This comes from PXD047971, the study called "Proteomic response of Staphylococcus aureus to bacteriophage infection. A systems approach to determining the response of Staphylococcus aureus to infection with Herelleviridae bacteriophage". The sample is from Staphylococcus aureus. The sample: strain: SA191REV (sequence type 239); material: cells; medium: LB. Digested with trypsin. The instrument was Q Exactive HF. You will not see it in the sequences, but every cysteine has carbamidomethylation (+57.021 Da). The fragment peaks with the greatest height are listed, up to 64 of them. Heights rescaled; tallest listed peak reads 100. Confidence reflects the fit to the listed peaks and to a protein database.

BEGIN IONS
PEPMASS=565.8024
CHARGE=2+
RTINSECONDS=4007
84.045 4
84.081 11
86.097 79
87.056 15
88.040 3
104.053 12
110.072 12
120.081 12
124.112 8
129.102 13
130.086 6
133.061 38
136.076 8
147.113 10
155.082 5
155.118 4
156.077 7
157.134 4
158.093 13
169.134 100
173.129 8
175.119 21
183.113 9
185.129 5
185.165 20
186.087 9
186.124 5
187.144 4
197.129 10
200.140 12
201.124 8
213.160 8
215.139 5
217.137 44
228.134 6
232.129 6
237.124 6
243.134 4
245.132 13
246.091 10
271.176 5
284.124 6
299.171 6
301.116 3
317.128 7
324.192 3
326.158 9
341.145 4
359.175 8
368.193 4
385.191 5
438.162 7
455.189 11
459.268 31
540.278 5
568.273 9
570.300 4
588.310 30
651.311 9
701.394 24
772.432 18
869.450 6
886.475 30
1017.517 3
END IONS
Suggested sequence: LMNALEGNLR
Match confidence: confident
Formula: C47H83N15O15S
Calculated monoisotopic mass: 1129.5914 Da
Precursor mass error: -1.0 ppm
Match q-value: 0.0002
Precursor neutral mass: 1129.590 Da
Annotated peaks:
ion	m/z
imm E-H2O	84.045
imm L/I	86.097
imm N	87.056
imm M	104.053
int(AL-CO)	157.134
y1-NH3	158.093
y1	175.119
int(AL)	185.129
int(NA)	186.087
int(NL-CO)	200.140
int(LE-CO)	215.139
a2	217.137
int(NL)	228.134
int(LE)	243.134
b2	245.132
int(MN)	246.091
y2-NH3	271.176
int(NAL)	299.171
int(EGN)	301.116
int(MNA)	317.128
b3	359.175
y4	459.268
y5-H2O	570.300
y5	588.310
y6	701.394
y7	772.432
y8-NH3	869.450
y8	886.475
y9	1017.517